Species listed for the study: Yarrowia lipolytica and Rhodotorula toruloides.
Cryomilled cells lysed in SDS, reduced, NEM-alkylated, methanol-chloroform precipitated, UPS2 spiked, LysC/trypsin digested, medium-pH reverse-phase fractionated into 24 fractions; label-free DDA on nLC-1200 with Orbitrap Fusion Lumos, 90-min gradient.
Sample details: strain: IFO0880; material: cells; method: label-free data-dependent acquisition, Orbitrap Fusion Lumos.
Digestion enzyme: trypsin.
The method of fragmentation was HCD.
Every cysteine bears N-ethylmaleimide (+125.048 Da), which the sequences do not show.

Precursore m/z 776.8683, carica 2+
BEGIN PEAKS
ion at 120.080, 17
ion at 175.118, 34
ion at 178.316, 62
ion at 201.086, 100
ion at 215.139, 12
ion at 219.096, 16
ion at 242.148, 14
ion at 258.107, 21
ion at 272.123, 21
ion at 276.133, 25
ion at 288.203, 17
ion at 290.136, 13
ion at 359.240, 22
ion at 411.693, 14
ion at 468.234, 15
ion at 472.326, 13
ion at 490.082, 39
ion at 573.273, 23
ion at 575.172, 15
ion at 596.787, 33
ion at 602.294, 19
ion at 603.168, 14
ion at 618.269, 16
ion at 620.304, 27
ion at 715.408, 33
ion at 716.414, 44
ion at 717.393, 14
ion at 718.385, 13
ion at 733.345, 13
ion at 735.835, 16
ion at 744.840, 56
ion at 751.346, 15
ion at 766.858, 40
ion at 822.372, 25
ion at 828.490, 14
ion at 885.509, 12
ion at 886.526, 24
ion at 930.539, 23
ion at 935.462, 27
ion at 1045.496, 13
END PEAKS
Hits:
  FQSSAVMALQEAAEA [secure]
Chemical formula: C66H105N17O24S
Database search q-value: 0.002
Termini: one end was not made by the enzyme
Stretches of unproven order: F1-Q2, S3-V6, Q10-A12, E14-A15
Identified fragments: 201.086 = y2-H2O | 620.304 = b6 | 935.462 = b9 | 822.372 = b8 | 276.133 = b2 | 272.123 = y3-H2O | 602.294 = b6-H2O | 120.080 = Imm-F | 618.269 = y6 | 219.096 = y2 | 751.346 = b7 | 1045.496 = b10-H2O | 290.136 = y3